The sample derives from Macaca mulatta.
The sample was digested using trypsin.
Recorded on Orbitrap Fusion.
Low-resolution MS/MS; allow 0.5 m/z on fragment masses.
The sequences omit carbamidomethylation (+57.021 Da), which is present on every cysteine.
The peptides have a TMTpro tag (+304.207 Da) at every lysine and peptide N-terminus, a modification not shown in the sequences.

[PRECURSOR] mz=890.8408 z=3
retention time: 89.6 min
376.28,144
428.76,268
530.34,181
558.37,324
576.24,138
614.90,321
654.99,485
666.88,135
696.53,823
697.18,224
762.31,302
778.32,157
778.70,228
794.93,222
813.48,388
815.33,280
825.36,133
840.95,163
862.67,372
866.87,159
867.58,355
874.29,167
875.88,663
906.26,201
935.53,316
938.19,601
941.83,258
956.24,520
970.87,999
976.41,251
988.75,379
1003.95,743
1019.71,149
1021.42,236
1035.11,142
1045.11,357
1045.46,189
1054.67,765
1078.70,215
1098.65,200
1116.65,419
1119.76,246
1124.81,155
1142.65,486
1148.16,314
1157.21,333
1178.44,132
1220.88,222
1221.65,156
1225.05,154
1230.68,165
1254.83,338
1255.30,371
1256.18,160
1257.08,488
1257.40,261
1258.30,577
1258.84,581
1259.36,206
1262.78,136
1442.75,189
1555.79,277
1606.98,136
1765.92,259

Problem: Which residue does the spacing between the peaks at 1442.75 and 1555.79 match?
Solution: The gap comes to 113.04. The residue that fits is leucine or isoleucine (L/I), residue mass 113.08.

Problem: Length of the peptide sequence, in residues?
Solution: Its length is 19 residues.

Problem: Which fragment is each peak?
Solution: y10 at 1045.46, y11 +A at 1116.65, y13 +YY at 1442.75, y14 +I at 1555.79, y14++ at 778.70, y16 +PL at 1765.92, y18++ +PK at 1148.16, b1 +A at 376.28, b5++ at 558.37, b6++ +I at 614.90, b7++ +Y at 696.53, b9++ +YA at 813.48, b12++ +SNL at 970.87, b13++ +E at 1035.11, b14++ +S at 1078.70

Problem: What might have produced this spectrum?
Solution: APKPLIYYASNLESGVPSR (99%)

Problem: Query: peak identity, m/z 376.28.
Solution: That peak, m/z 376.28, is b1: the first residue (A), charge 1+.

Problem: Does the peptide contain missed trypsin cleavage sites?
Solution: Missed sites: 0.

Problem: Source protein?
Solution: Ig-like domain-containing protein (EGK_21317, G8F1K1), residues 65 to 83 (shared; other genes: 2).

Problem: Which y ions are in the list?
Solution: y10, y11, y13, y14, y16 and y18.